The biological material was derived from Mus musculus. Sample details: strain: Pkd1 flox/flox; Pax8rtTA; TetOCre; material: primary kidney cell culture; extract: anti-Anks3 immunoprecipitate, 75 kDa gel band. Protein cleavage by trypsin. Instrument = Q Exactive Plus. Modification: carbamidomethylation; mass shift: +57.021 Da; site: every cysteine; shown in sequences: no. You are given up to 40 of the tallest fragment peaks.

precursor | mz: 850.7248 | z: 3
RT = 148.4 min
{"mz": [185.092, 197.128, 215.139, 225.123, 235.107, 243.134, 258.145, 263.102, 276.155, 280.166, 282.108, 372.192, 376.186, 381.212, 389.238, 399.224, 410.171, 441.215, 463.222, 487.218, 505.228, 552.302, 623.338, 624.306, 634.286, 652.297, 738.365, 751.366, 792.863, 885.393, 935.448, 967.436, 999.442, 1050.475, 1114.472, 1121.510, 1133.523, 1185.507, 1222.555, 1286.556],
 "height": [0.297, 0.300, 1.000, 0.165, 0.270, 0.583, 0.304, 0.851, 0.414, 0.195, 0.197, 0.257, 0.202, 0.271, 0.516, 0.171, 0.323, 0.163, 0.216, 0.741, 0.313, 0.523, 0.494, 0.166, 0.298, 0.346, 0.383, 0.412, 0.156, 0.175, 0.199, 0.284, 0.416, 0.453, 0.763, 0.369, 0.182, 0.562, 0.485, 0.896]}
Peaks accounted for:
y2 +EK: 276.155
y3 +L: 389.238
y4 +Y: 552.302
y5 +A: 623.338
y6 +D: 738.365
y7 +M[Oxidation]: 885.393
y8 +N: 999.442
y9 +D: 1114.472
y10 +A: 1185.507
y11 +T: 1286.556
b2 +EL: 243.134
b4 +FD: 505.228
b5 +F: 652.297
b6 +V: 751.366
b8 +TD: 967.436
y2-H2O: 258.145
y8-CH4SO: 935.448
y9-CH4SO: 1050.475
y10-CH4SO: 1121.510
y11-CH4SO: 1222.555
b2-H2O: 225.123
b3-H2O: 372.192
b4-H2O: 487.218
b5-H2O: 634.286
a2: 215.139
a5: 624.306
internal PS: 185.092
internal AY: 235.107
internal FD: 263.102
internal LFD: 376.186
internal PSIT: 399.224
internal FDF: 410.171
ID: ELFDFVTDPSITADNM[Oxidation]DAYLEK
How sure: 0.99
Runners-up: -
Elemental formula: C113H168N24O41S
Error: +0.2 ppm
Intensity explained: 89%
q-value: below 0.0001
Species: Mus musculus
Order not fixed by the main ion series: E1-L2, F3-D4, T7-D8, P9-I11, E21-K22